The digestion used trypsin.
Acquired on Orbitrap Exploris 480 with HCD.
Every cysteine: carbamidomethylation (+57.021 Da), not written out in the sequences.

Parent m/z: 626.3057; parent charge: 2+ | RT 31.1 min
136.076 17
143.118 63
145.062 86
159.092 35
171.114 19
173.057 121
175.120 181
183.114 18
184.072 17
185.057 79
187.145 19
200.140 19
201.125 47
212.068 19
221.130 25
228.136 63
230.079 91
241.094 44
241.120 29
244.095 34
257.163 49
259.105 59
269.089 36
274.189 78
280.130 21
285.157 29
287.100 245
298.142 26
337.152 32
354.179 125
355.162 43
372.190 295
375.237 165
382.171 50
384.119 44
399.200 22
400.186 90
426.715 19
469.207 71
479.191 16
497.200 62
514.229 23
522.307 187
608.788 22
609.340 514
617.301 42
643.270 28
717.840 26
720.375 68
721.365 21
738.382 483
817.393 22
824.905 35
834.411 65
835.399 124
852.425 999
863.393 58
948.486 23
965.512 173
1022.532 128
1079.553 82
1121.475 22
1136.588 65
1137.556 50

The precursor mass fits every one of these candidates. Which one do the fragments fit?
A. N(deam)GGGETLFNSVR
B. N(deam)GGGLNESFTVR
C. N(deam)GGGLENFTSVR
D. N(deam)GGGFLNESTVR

B. Matched ions (b and y): 9 for A, 17 for B, 14 for C and 10 for D.

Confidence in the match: 0.98
Peak labels: 143.118 is internal GL-CO, 145.062 is a2, 171.114 is internal GL, 173.057 is b2, 175.120 is y1, 183.114 is internal TV-H2O, 200.140 is internal LN-CO, 201.125 is internal TV, 212.068 is b3-H2O, 228.136 is internal LN, 230.079 is b3, 244.095 is internal NE, 257.163 is y2-NH3, 259.105 is a4, 269.089 is b4-H2O, 274.189 is y2, 285.157 is internal GLN, 287.100 is b4, 372.190 is a5, 375.237 is y3, 382.171 is b5-H2O, 400.186 is b5, 426.715 is y7++, 497.200 is b6-NH3, 514.229 is b6, 522.307 is y4, 609.340 is y5, 617.301 is precursor-H2O++, 643.270 is b7, 720.375 is y6-H2O, 738.382 is y6, 834.411 is y7-H2O, 835.399 is y7-NH3, 852.425 is y7, 948.486 is y8-NH3, 965.512 is y8, 1022.532 is y9, 1079.553 is y10